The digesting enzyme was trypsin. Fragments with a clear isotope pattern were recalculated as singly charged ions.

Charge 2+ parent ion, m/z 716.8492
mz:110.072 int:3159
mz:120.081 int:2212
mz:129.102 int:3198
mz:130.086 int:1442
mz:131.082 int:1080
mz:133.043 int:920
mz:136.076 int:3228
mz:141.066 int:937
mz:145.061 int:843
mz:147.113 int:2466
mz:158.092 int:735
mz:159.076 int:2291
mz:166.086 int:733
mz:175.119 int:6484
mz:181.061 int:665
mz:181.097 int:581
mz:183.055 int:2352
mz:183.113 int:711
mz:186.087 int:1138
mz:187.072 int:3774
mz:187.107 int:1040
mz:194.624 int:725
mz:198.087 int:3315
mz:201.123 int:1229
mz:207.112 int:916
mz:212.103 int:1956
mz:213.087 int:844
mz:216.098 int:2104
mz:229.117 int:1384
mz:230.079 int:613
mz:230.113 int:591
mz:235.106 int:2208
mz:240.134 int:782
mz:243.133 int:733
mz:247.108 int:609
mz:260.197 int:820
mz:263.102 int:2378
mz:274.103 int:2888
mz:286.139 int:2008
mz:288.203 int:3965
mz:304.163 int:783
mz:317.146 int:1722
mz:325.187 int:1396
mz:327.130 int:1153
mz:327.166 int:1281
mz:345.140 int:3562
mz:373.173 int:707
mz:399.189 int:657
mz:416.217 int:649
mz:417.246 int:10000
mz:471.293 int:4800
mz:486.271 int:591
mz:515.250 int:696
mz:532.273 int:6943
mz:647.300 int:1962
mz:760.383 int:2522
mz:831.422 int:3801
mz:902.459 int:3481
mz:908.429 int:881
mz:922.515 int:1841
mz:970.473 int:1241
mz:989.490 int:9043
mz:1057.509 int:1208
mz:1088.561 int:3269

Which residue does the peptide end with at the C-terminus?
Arginine (R).

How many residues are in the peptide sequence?
Its length is 14 residues.

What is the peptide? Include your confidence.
{"ASGEVSAALDN[Deamidated]LER": 0.99}

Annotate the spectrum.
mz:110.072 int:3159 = unknown
mz:120.081 int:2212 = unknown
mz:129.102 int:3198 = unknown
mz:130.086 int:1442 = unknown
mz:131.082 int:1080 = a2
mz:133.043 int:920 = unknown
mz:136.076 int:3228 = unknown
mz:141.066 int:937 = b2-18
mz:145.061 int:843 = internal SG
mz:147.113 int:2466 = unknown
mz:158.092 int:735 = y1-17
mz:159.076 int:2291 = b2
mz:166.086 int:733 = unknown
mz:175.119 int:6484 = y1
mz:181.061 int:665 = unknown
mz:181.097 int:581 = unknown
mz:183.055 int:2352 = unknown
mz:183.113 int:711 = unknown
mz:186.087 int:1138 = unknown
mz:187.072 int:3774 = internal GE
mz:187.107 int:1040 = internal VS
mz:194.624 int:725 = unknown
mz:198.087 int:3315 = b3-18
mz:201.123 int:1229 = internal EV-28
mz:207.112 int:916 = unknown
mz:212.103 int:1956 = internal SAA-18
mz:213.087 int:844 = unknown
mz:216.098 int:2104 = b3
mz:229.117 int:1384 = internal EV
mz:230.079 int:613 = unknown
mz:230.113 int:591 = internal SAA
mz:235.106 int:2208 = unknown
mz:240.134 int:782 = unknown
mz:243.133 int:733 = internal LE
mz:247.108 int:609 = unknown
mz:260.197 int:820 = unknown
mz:263.102 int:2378 = unknown
mz:274.103 int:2888 = internal SGE
mz:286.139 int:2008 = internal GEV
mz:288.203 int:3965 = unknown
mz:304.163 int:783 = y2
mz:317.146 int:1722 = a4
mz:325.187 int:1396 = unknown
mz:327.130 int:1153 = b4-18
mz:327.166 int:1281 = unknown
mz:345.140 int:3562 = b4
mz:373.173 int:707 = internal SGEV
mz:399.189 int:657 = unknown
mz:416.217 int:649 = y7^2
mz:417.246 int:10000 = y3
mz:471.293 int:4800 = unknown
mz:486.271 int:591 = unknown
mz:515.250 int:696 = y4-17
mz:532.273 int:6943 = y4
mz:647.300 int:1962 = y5
mz:760.383 int:2522 = y6
mz:831.422 int:3801 = y7
mz:902.459 int:3481 = y8
mz:908.429 int:881 = unknown
mz:922.515 int:1841 = unknown
mz:970.473 int:1241 = unknown
mz:989.490 int:9043 = y9
mz:1057.509 int:1208 = unknown
mz:1088.561 int:3269 = y10

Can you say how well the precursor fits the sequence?
m/z (calc) = 716.8494; error = -0.2 ppm.